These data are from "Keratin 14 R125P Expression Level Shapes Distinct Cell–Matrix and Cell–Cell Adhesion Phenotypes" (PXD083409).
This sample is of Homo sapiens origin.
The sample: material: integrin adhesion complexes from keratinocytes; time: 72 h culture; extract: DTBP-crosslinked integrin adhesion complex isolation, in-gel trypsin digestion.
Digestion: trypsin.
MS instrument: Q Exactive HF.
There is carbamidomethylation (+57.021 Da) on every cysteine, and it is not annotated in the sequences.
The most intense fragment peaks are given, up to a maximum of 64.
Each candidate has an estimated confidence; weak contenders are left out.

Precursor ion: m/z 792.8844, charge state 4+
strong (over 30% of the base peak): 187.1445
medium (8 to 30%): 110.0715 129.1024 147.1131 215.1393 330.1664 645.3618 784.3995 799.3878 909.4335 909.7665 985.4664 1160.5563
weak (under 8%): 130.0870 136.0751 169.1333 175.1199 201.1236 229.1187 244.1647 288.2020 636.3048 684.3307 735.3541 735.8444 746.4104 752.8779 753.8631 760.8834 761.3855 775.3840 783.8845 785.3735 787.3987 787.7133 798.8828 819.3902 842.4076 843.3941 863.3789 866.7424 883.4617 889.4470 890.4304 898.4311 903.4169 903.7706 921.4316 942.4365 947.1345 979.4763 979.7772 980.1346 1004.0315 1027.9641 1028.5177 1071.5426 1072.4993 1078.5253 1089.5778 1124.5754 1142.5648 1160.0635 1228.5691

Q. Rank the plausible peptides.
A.
* TIDLGAAAHYTGDKASPDQNASTHTPQSSVK (firm, 99%)

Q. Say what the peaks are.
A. 147.11 -> y1 | 645.36 -> y6 | 746.41 -> y7 | 883.46 -> y8 | 1071.54 -> y10 | 1142.56 -> y11 | 798.88 -> y15^2 | 842.41 -> y16^2 | 1078.53 -> y21^2 | 1160.06 -> y22^2 | 1228.57 -> y23^2 | 819.39 -> y23^3 | 866.74 -> y25^3 | 890.43 -> y26^3 | 909.43 -> y27^3 | 947.13 -> y28^3 | 985.47 -> y29^3 | 215.14 -> b2 | 330.17 -> b3 | 129.10 -> y1-H2O | 130.09 -> y1-NH3 | 1124.58 -> y11-H2O | 684.33 -> y13-NH3^2 | 187.14 -> a2 | 201.12 -> int ID-CO | 229.12 -> int ID | 110.07 -> immonium H | 136.08 -> immonium Y | 799.39 -> y15^2 13C | 909.77 -> y27^3 13C | 1160.56 -> y22^2 13C

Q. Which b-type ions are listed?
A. b2 and b3.

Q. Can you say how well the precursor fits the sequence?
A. That is an error of -1.1 ppm, since the calculated m/z is 792.8853.